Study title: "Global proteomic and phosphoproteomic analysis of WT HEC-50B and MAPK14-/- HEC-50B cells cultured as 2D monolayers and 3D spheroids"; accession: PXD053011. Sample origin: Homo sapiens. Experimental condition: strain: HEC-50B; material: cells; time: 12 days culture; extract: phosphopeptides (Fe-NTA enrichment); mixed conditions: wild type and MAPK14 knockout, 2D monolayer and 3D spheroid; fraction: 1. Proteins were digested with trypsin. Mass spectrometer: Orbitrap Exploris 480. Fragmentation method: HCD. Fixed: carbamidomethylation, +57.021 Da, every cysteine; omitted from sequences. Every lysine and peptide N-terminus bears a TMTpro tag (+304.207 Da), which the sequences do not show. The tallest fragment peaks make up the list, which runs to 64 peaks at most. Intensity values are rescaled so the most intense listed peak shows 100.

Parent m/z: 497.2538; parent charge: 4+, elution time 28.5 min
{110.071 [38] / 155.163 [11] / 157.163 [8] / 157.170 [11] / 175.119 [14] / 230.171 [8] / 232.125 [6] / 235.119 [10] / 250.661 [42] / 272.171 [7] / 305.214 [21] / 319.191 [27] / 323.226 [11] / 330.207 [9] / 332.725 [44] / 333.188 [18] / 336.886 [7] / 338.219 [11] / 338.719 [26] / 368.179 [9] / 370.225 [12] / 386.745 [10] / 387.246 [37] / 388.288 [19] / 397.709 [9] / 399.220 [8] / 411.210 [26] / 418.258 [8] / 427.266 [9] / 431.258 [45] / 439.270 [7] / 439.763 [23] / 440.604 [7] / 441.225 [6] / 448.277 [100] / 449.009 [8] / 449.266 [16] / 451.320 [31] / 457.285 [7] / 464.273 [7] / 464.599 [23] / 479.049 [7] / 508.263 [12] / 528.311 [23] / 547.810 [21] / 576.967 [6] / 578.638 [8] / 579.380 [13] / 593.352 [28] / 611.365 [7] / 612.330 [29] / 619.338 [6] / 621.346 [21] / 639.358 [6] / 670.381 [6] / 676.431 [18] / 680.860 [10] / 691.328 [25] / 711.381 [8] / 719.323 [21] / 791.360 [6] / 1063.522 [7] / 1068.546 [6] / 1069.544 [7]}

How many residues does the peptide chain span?
Residue count: 12.

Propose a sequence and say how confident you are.
GS[+79.9663]PHESVEDGRK, 0.99

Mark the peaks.
451.320 (y1), 332.725 (y3++), 547.810 (y7++), 612.330 (y8++), 680.860 (y9++), 431.258 (b2-H3PO4), 528.311 (b3-H3PO4), 333.188 (b4-H3PO4++), 397.709 (b5-H3PO4++), 441.225 (b6-H3PO4++), 110.071 (immonium H), 305.214 (cleaved tag)

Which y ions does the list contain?
y1, y3, y7, y8 and y9.

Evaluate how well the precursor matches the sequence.
The mass error is -0.2 ppm, as the calculated m/z is 497.2539.